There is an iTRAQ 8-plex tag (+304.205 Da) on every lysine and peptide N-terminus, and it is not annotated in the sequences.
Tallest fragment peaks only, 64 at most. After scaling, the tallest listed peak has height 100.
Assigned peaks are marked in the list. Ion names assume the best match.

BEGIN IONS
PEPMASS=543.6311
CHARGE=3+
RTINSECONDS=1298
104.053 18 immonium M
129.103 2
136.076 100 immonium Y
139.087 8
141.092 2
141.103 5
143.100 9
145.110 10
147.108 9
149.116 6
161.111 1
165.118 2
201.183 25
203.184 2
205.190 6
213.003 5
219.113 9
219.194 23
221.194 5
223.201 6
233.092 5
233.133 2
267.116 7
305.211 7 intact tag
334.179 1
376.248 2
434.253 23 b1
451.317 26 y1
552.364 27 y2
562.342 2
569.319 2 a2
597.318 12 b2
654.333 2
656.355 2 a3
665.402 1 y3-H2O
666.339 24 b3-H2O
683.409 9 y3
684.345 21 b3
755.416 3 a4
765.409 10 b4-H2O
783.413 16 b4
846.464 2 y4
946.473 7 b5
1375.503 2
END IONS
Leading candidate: EYSVYMTK (prob. 0.99)
Mods: only the fixed ones | Calculated mass: 1627.8741 Da | Matched intensity: 67% | Bond coverage: 7 of 7 | From protein: Aspartate aminotransferase (A0A3Q1GDW7) | Measured neutral mass: 1627.871 Da | Order taken from the database: none

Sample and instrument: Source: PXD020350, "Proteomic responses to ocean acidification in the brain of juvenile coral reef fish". The biological material was derived from Acanthochromis polyacanthus. Sample details: material: whole brain; time: juvenile, 5 weeks old; extract: protein, tryptic peptides, SCX fractionated; mixed channels: control and elevated CO2 (short-term, long-term, inter-generational) for sensitive and tolerant parental phenotypes. enzyme=trypsin. Instrument: Q Exactive HF.